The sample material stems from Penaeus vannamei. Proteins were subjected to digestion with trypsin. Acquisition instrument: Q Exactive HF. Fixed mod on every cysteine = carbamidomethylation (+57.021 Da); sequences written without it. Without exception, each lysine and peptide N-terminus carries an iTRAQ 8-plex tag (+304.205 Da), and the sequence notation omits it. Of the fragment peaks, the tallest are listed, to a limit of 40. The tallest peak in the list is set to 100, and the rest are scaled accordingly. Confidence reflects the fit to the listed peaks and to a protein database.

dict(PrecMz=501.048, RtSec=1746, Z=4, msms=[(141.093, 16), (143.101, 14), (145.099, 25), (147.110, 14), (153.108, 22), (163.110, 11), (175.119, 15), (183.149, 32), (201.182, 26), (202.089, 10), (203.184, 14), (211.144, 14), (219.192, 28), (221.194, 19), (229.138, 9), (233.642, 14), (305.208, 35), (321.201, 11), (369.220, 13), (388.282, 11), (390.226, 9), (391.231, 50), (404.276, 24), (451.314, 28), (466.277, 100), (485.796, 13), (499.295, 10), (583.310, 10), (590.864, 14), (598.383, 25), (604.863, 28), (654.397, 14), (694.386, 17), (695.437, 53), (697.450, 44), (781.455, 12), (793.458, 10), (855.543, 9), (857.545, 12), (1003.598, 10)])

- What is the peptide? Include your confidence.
  1. CTKPIVVEPPPR, 0.99

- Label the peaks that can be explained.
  {"y(1)": 175.119, "y(4)^2": 233.642, "y(3)": 369.220, "y(4)": 466.277, "b(5)^2": 604.863, "b(6)^2": 654.397, "y(6)": 694.386, "y(7)": 793.458, "y(9)": 1003.598}